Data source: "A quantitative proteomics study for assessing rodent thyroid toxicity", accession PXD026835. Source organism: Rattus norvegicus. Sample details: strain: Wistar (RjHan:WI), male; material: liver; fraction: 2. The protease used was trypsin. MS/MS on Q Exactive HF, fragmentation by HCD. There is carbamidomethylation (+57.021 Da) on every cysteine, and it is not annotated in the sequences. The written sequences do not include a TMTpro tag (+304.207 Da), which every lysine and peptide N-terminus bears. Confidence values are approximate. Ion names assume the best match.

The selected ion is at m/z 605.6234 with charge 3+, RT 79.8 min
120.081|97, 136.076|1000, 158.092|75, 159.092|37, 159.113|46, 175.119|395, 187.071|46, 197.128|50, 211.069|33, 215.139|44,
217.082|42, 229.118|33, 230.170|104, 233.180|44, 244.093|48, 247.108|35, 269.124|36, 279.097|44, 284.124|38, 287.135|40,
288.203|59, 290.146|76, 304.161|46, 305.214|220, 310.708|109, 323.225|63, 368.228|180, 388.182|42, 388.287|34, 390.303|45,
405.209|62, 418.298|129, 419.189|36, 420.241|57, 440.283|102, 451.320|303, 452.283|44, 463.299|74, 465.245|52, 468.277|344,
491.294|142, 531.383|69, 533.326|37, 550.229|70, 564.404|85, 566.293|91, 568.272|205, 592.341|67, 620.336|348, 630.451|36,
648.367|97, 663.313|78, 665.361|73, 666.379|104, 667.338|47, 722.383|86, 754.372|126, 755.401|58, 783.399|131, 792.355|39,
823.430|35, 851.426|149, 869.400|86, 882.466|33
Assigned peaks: 175.119: y(1); 304.161: y(2); 405.209: y(3); 568.272: y(4); 667.338: y(5); 754.372: y(6); 869.400: y(7); 491.294: b(1); 620.336: b(2); 783.399: b(3); 158.092: y(1)-NH3; 287.135: y(2)-NH3; 388.182: y(3)-NH3; 463.299: a(1); 592.341: a(2); 755.401: a(3); 279.097: internal-YD; 136.076: immonium Y; 159.092: immonium W; 305.214: cleaved tag
Call: WEYYDSVYTER (prob. 0.99)
Mods: only the fixed ones; Elemental formula: C78[13C]7H116N16[15N]2O26; Calculated mass: 1813.8484 Da; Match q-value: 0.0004; Taxon: Rattus norvegicus; Measured neutral mass: 1813.848 Da